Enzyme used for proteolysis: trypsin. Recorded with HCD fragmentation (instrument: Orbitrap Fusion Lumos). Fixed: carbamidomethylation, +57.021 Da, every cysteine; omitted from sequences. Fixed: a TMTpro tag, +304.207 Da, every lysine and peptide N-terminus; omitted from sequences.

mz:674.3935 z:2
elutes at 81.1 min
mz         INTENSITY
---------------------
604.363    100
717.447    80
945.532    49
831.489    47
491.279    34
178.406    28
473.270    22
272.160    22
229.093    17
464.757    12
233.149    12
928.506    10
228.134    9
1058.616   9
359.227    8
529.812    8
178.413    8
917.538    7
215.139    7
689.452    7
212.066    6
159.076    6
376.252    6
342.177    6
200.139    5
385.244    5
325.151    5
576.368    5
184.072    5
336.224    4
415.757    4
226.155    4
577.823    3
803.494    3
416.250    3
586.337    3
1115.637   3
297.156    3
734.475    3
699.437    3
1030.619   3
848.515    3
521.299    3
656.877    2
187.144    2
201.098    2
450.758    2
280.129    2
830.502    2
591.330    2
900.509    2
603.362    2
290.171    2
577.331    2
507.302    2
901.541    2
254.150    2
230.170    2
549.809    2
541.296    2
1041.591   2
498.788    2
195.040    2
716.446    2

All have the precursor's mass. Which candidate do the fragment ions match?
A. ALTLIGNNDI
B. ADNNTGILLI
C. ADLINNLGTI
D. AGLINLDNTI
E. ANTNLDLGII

C
Matching the b and y ions to the spectrum gives 1 for A, 2 for B, 10 for C, 3 for D and 1 for E.

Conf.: near certain
Fragment annotation: [(159.076, "internal-GT"), (200.139, "internal-IN-CO"), (201.098, "internal-NN-CO"), (215.139, "y2-H2O"), (228.134, "internal-IN"), (229.093, "internal-NN"), (233.149, "y2"), (272.160, "y3-H2O"), (290.171, "y3"), (342.177, "internal-INN"), (376.252, "b1"), (385.244, "y4-H2O"), (473.270, "b2-H2O"), (491.279, "b2"), (576.368, "a3"), (604.363, "b3"), (689.452, "a4"), (699.437, "b4-H2O"), (717.447, "b4"), (803.494, "a5"), (831.489, "b5"), (917.538, "a6"), (928.506, "b6-NH3"), (945.532, "b6"), (1030.619, "a7"), (1041.591, "b7-NH3"), (1058.616, "b7"), (1115.637, "b8")]